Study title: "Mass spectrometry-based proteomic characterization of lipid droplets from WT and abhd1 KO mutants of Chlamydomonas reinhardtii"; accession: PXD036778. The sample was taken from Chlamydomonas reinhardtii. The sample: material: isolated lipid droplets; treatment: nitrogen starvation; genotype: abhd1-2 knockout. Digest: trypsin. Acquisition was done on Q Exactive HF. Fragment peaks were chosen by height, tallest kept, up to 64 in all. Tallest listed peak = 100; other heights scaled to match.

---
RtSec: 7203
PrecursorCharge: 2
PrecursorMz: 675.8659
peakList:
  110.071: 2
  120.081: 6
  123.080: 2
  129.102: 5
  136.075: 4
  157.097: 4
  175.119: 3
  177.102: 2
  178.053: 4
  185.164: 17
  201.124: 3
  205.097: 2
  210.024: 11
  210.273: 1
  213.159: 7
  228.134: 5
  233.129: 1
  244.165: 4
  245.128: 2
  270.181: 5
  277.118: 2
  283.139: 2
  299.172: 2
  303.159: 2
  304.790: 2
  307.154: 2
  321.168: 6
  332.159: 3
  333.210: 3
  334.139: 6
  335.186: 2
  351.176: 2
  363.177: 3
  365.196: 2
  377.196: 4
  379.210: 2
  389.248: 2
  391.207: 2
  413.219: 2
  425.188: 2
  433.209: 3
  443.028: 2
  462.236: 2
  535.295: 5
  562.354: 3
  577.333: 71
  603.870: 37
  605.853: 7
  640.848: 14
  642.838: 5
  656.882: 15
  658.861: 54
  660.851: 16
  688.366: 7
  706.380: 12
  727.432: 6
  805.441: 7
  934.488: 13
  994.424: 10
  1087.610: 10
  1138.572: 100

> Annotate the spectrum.
333.210 [y3 +SVK]; 577.333 [y5 +PF]; 706.380 [y6 +E]; 805.441 [y7 +V]; 934.488 [y8 +E]; 1138.572 [y10 +GF]; 213.159 [b2 +IV]; 270.181 [b3 +G]; 129.102 [y1-H2O]; 688.366 [y6-H2O]; 185.164 [a2]; 157.097 [int VG]; 177.102 [int GF-CO]; 205.097 [int GF]; 245.128 [int PF]; 277.118 [int FE]; 332.159 [int PFS]; 334.139 [int GFE]; 433.209 [int VGFE]; 120.081 [immonium F]

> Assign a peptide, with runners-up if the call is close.
1. IVGFEVEPFSVK (confidence 0.99)

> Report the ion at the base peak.
m/z 1138.572 is labelled y10, which refers to the last 10 residues (GFEVEPFSVK), charge 1+.

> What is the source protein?
Transmembrane 9 superfamily member (CHLRE_10g439850v5, A8IIL1), residues 194 to 205.